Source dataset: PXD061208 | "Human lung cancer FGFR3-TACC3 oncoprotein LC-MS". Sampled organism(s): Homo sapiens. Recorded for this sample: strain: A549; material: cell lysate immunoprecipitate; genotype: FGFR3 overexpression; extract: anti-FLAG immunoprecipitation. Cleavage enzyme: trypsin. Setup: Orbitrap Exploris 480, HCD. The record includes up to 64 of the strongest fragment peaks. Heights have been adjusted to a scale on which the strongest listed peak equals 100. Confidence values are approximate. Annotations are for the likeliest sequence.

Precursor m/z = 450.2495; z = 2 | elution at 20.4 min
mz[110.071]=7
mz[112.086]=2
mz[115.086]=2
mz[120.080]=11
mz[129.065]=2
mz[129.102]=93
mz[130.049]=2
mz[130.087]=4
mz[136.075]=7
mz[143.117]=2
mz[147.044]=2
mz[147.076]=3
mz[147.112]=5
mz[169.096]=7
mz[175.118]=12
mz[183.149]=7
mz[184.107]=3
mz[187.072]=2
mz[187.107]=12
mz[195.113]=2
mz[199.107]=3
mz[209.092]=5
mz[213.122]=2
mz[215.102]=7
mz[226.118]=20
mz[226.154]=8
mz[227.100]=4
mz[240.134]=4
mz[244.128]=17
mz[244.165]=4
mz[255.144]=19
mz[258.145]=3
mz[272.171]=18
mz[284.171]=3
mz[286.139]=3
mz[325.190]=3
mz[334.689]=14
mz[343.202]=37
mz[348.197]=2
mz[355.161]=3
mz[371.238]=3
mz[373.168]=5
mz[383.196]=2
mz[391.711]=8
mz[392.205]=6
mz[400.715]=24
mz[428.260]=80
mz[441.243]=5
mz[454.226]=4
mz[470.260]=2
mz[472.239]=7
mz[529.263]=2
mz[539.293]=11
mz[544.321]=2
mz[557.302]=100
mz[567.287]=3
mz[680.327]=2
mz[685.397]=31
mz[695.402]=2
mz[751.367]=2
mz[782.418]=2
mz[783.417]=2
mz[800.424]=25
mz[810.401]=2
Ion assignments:
557.302  y5
428.260  y4
685.397  y6
800.424  y7
400.715  y7++
255.144  y2-NH3
272.171  y2
244.128  internal DK
334.689  y6-NH3++
175.118  y1
187.107  a2
539.293  y5-H2O
391.711  y7-H2O++
472.239  b4
215.102  b2
392.205  y7-NH3++
373.168  internal DKE
441.243  precursor-H2O++
454.226  b4-H2O
240.134  internal KE-H2O
355.161  internal DKE-H2O
286.139  internal EGV
371.238  y3
325.190  b3-H2O
258.145  internal KE
112.086  imm(R-NH3)
529.263  b5
782.418  y7-H2O
187.072  internal EG
Assignment: VDKEGVPR
Probability correct: 0.99
Modified residues: none
Formula: C38H66N12O13
Theoretical neutral mass: 898.4872 Da
Mass error: -3.1 ppm
Intensity explained: 62%
Backbone bonds with an ion: 7 of 7
Precursor neutral mass: 898.484 Da
Specificity: one end was not made by the enzyme
Order not shown by the fragments: none